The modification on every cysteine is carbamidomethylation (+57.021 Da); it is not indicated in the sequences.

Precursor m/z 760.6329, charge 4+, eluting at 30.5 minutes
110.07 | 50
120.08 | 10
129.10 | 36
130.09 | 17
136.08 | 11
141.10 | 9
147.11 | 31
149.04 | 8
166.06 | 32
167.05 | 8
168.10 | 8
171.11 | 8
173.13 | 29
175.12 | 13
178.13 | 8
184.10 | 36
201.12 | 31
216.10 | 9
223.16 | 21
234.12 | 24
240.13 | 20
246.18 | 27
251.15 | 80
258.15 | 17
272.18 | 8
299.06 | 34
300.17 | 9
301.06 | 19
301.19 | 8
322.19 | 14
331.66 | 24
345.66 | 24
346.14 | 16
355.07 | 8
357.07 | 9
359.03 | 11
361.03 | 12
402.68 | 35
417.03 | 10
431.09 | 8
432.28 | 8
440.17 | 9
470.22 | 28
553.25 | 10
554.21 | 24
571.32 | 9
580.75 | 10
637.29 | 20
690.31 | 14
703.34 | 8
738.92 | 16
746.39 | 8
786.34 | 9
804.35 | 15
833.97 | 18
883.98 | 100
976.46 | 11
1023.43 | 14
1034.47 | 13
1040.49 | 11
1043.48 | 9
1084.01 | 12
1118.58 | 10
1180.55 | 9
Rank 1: LHACAHNPTGVDPRPEQWK[+100.0160]EIASVVK, 40%
Neutral mass: 3038.502 Da
Assigned peaks: 883.98 (y14^2) | 251.15 (b2) | 110.07 (immonium H) | 129.10 (y1-18) | 402.68 (b7^2) | 147.11 (y1) | 173.13 (y3^2) | 470.22 (internal-PTGVD) | 246.18 (y2) | 345.66 (b6^2) | 223.16 (a2) | 637.29 (b12^2) | 240.13 (internal-TGV-18) | 130.09 (y1-17) | 258.15 (internal-TGV) | 804.35 (b7) | 690.31 (b6) | 322.19 (b3) | 553.25 (b5) | 1118.58 (y19^2) | 571.32 (y9-18^2) | 440.17 (internal-HACA) | 786.34 (b7-18) | 432.28 (y4)

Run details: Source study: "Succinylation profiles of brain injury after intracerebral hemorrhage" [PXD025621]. The sample was obtained from Mus musculus. Experimental condition: strain: C57BL/6; material: brain tissue; treatment: sham (saline injection); time: 3 days after surgery; extract: succinyllysine-enriched peptides. Proteins were cut into peptides with trypsin. Precursors were fragmented using HCD; instrument: Q Exactive HF.